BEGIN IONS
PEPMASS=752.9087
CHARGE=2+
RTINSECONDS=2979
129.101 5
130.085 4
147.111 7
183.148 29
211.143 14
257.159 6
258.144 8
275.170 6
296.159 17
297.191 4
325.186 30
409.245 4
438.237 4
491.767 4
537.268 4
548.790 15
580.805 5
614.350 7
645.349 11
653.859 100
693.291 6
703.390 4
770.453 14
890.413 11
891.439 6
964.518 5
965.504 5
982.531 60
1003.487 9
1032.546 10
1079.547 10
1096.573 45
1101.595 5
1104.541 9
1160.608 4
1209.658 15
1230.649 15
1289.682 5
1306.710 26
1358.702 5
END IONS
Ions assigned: 129.101 y1-H2O | 130.085 y1-NH3 | 147.111 y1 | 183.148 internal PI-CO | 211.143 internal PI | 257.159 y2-H2O | 258.144 y2-NH3 | 275.170 y2 | 296.159 b3 | 325.186 internal PIN | 409.245 b4 | 491.767 y8^2 | 537.268 internal PINPD | 548.790 y9^2 | 614.350 y5 | 645.349 y11-NH3^2 | 653.859 y11^2 | 703.390 y12^2 | 770.453 y6 | 964.518 y8-H2O | 965.504 y8-NH3 | 982.531 y8 | 1079.547 y9-NH3 | 1096.573 y9 | 1101.595 b10 | 1209.658 y10 | 1230.649 b11 | 1289.682 y11-NH3 | 1306.710 y11 | 1358.702 b12
Peptide call: [Acetyl]-GVPINPDRPIEQK 0.99
PTMs: acetylation on the N-terminus | Elemental formula: C66H109N19O21 | Error: -1.1 ppm | Bonds covered: 10 of 12 | Order not fixed by the main ion series: P6-D7, P9-I10
Probably mixed in: AGGGSATLSMAYAGYK, charge 2, m/z 752.86; its peaks: 438.237 y4 | 890.413 y8 | 1003.487 y9 | 1104.541 y10

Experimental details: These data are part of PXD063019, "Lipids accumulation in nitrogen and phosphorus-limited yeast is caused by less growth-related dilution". Organisms in this study: Yarrowia lipolytica and Rhodotorula toruloides. The sample: strain: IFO0880; material: cells; method: label-free data-dependent acquisition, Orbitrap Fusion Lumos. Proteolytic enzyme: trypsin. Fragmentation mode: HCD.